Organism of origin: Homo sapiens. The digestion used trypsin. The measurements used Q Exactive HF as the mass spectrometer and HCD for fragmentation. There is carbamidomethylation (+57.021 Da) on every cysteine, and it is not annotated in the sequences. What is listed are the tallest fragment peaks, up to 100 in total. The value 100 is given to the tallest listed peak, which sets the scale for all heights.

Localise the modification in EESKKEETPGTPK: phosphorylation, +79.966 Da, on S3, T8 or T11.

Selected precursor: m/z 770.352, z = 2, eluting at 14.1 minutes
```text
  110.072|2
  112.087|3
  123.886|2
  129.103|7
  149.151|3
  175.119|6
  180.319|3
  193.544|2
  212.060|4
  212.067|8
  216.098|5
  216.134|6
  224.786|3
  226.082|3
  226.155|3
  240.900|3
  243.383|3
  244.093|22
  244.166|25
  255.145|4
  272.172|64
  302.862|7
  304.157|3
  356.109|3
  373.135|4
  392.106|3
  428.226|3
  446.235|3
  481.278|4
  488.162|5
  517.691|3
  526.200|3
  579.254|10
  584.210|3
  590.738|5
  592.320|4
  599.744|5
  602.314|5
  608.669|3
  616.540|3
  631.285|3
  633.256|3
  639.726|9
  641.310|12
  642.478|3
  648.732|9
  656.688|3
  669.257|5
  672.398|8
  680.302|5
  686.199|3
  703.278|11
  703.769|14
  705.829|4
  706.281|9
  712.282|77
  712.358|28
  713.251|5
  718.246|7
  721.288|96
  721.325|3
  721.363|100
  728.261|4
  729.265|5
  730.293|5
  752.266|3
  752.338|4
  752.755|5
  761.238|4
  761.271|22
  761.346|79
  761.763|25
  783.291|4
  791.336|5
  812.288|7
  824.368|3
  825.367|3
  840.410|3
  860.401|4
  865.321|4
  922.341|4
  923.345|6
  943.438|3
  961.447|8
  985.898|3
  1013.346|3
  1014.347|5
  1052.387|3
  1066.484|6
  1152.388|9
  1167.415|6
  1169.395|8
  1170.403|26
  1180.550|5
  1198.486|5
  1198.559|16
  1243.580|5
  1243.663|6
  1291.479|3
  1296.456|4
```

The observation of y5 at 579.254 and b8 at 961.447 is consistent with T11 and inconsistent with T8. The modification must be on T11, not on S3, to fit y5 at 579.254, b8 at 961.447 and y9 at 1066.484. The modification is assigned to T11: EESKKEETPGT[+79.9663]PK.

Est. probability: 99%
Explained peaks:
| m/z | ion |
|---|---|
| 244.166 | y2 |
| 579.254 | y5 |
| 680.302 | y6 |
| 1066.484 | y9 |
| 641.310 | y11^2 |
| 705.829 | y12^2 |
| 602.314 | b5 |
| 860.401 | b7 |
| 961.447 | b8 |
| 129.103 | y1-H2O |
| 226.155 | y2-H2O |
| 481.278 | y5-H3PO4 |
| 791.336 | y7-H2O |
| 840.410 | y8-H3PO4 |
| 592.320 | y11-H3PO4^2 |
| 943.438 | b8-H2O |
| 1198.559 | b11-H3PO4 |
| 721.363 | prec-H3PO4^2 |
| 761.346 | prec-H2O^2 |